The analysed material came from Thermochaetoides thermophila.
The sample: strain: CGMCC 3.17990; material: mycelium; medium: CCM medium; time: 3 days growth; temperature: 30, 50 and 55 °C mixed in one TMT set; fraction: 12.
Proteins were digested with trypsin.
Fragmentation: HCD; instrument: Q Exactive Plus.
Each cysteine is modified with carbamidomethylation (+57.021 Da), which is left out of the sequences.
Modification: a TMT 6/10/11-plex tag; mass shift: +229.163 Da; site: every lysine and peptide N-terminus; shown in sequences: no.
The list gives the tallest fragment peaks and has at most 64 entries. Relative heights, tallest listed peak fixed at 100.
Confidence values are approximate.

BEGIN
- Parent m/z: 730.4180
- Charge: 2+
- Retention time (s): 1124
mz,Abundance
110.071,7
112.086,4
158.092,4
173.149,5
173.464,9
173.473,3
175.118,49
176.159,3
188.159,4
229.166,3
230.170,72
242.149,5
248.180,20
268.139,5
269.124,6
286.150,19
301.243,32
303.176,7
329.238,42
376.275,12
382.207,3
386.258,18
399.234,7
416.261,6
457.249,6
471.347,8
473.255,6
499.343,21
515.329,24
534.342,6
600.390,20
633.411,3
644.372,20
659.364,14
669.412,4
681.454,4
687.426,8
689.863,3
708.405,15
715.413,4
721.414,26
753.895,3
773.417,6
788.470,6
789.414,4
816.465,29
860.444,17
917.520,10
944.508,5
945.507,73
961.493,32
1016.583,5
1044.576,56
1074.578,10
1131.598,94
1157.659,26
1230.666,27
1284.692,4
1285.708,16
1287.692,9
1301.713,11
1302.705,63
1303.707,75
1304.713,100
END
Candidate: VGLTSEEVIQR 99%
Mods: only the fixed ones
Chemical formula: C60[13C]4H111N16[15N]O21
Monoisotopic mass: 1458.8245 Da
Share of listed intensity explained: 63%
Cleavages seen: 10 of 10
Protein: Plasma membrane ATPase (CTHT_0008510, G0S027)
Protein positions: 83-93
Species: Chaetomium thermophilum
Neutral mass: 1458.821 Da
What each peak is: y_1 at 175.118, y_2 at 303.176, y_3 at 416.261, y_4 at 515.329, y_5 at 644.372, y_6 at 773.417, y_7 at 860.444, y_8 at 961.493, y_9 at 1074.578, y_10 at 1131.598, b_1 at 329.238, b_2 at 386.258, b_3 at 499.343, b_4 at 600.390, b_5 at 687.426, b_6 at 816.465, b_7 at 945.507, b_8 at 1044.576, b_9 at 1157.659, b_10 at 1285.708, y_1-NH3 at 158.092, y_2-NH3 at 286.150, y_3-NH3 at 399.234, b_5-H2O at 669.412, a_1 at 301.243, a_3 at 471.347, a_6 at 788.470, a_8 at 1016.583, precursor-H2O^2 at 721.414, internal IQ at 242.149, imm(R-NH3) at 112.086, whole tag at 230.170